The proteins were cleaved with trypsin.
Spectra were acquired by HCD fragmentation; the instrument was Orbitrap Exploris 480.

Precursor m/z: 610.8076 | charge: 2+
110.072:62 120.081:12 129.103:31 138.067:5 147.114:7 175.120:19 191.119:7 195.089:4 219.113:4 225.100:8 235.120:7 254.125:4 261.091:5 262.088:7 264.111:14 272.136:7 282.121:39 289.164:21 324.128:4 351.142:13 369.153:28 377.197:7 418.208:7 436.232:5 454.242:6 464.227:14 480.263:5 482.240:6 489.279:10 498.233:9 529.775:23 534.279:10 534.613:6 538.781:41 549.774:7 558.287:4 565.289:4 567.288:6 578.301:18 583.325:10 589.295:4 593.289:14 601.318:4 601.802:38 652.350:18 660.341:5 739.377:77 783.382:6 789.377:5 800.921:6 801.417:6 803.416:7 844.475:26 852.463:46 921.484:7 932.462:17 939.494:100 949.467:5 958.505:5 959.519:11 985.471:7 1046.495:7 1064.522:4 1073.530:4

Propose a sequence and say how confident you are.
SGHSISYTVNR - 0.99

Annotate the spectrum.
175.12 y1, 289.16 y2, 489.28 y4, 652.35 y5, 739.38 y6, 852.46 y7, 939.49 y8, 538.78 y9^2, 567.29 y10^2, 282.12 b3, 369.15 b4, 482.24 b5, 932.46 b9, 1046.50 b10, 272.14 y2-NH3, 921.48 y8-H2O, 529.78 y9-H2O^2, 558.29 y10-H2O^2, 264.11 b3-H2O, 351.14 b4-H2O, 464.23 b5-H2O, 254.13 a3, 454.24 a5, 601.80 precursor-H2O^2, 195.09 internal GH, 225.10 internal HS, 110.07 H immonium

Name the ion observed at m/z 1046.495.
m/z 1046.495 is due to b10, that is, the first 10 residues (SGHSISYTVN), charge 1+.

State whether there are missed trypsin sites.
There are none.

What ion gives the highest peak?
The m/z 939.494 peak is y8, meaning the last 8 residues (SISYTVNR), charge 1+.